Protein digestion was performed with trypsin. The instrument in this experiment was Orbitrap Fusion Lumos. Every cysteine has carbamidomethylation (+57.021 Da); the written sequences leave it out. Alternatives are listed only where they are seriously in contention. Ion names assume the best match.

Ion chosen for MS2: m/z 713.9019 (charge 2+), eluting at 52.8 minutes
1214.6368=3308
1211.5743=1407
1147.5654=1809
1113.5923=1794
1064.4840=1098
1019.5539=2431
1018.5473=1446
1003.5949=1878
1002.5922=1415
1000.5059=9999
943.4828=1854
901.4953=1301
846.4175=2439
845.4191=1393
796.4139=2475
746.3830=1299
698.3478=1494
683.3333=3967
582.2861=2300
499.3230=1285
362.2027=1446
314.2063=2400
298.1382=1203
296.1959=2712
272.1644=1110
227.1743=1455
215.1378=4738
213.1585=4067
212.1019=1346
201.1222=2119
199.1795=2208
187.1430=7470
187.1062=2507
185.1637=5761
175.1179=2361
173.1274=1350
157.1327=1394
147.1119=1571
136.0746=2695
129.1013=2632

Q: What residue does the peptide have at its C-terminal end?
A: The residue is lysine (K).

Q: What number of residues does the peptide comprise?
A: It contains 13 residues.

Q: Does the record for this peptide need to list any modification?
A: No, none.

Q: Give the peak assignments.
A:
147.1119,y1
362.2027,y3
582.2861,y5
683.3333,y6
796.4139,y7
943.4828,y8
1000.5059,y9
1113.5923,y10
1214.6368,y11
213.1585,b2
314.2063,b3
129.1013,y1-H2O
296.1959,b3-H2O
185.1637,a2
173.1274,internal VT-CO
187.1430,internal TI-CO
201.1222,internal VT
215.1378,internal TI
136.0746,imm Y

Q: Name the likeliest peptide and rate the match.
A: LVTIGFITGYQSK [very high]

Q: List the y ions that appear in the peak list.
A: y1, y3, y5, y6, y7, y8, y9, y10 and y11.